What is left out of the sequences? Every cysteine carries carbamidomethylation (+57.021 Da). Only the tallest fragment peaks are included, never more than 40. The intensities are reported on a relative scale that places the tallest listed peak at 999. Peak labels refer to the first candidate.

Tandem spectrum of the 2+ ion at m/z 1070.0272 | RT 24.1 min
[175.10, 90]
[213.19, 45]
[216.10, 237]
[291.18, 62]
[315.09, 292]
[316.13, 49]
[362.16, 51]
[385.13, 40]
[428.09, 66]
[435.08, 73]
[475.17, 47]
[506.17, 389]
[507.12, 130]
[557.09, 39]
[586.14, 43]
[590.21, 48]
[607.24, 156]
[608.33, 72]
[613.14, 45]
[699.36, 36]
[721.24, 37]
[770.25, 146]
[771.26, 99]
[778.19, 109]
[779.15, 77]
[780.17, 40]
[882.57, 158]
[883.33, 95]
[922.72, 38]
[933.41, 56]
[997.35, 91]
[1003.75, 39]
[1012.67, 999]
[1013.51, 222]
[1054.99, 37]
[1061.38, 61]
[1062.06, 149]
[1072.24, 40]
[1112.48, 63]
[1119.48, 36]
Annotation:
175.10,y1+ +R
506.17,y4+ +PSF
607.24,y5+ +T
770.25,y6+ +Y
997.35,y8+ +NI
1112.48,y9+ +D
216.10,b2+ +SQ
315.09,b3+ +V
428.09,b4+ +I
613.14,b6+ +QG
590.21,y5-NH3+
699.36,a7+
507.12,y4+ iso1
608.33,y5+ iso1
Candidates:
  SQVIQGNNSVDNIYTPSFR, secure, 99%
PTMs: none
Elemental formula: C92H143N27O32
Precursor error: +0.3 ppm
Share of listed intensity explained: 40%
Neutral mass: 2138.040 Da
Stretches of unproven order: S1-Q2, Q5-G6, N7-V10, N12-I13, P16-F18

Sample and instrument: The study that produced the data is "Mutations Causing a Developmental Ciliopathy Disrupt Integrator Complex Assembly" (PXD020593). Species in the dataset: Drosophila melanogaster and Homo sapiens. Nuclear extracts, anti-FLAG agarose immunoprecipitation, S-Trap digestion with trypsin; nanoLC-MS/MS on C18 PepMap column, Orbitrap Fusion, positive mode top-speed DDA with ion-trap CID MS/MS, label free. The protease used was trypsin. Data acquired on Orbitrap Fusion. Expect fragment mass errors of up to 0.5 m/z.